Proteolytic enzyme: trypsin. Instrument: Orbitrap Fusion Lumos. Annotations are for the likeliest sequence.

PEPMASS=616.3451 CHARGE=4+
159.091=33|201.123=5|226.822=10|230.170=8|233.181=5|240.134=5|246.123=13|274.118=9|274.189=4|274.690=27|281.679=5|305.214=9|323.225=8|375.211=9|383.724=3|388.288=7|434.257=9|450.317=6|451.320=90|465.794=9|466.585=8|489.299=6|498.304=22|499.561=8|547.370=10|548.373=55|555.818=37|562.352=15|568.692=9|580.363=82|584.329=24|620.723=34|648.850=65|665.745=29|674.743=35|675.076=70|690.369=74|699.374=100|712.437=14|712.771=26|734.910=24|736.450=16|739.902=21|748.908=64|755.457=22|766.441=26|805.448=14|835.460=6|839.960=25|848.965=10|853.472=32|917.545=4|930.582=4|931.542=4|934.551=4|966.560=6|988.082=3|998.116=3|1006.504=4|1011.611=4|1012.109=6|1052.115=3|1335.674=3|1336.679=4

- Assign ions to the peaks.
  y1 +K(tmtpro): 451.320
y2 +E: 580.363
y3 +W: 766.441
y3 2+: 383.724
y4 +S: 853.472
y5 +I: 966.560
b1 +(tmtpro)-E: 434.257
b3 2+ +EK(tmtpro): 498.304
b4 2+ +D: 555.818
b5 2+ +G: 584.329
b6 2+ +E: 648.850
b7 2+ +T: 699.374
b8 2+ +V: 748.908
b9 2+ +I: 805.448
b10 2+ +S: 848.965
y2-H2O: 562.352
y2-H2O 2+: 281.679
y3-NH3 2+: 375.211
y4-H2O: 835.460
b3-H2O 2+: 489.299
b7-H2O 2+: 690.369
b8-H2O 2+: 739.902
b10-H2O 2+: 839.960
int. TV: 201.123
int. SW-CO: 246.123
int. SW: 274.118
imm W: 159.091
tag ion: 305.214

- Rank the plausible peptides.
  (tmtpro)-EEK(tmtpro)DGETVISWEK(tmtpro)
Reliability: 0.99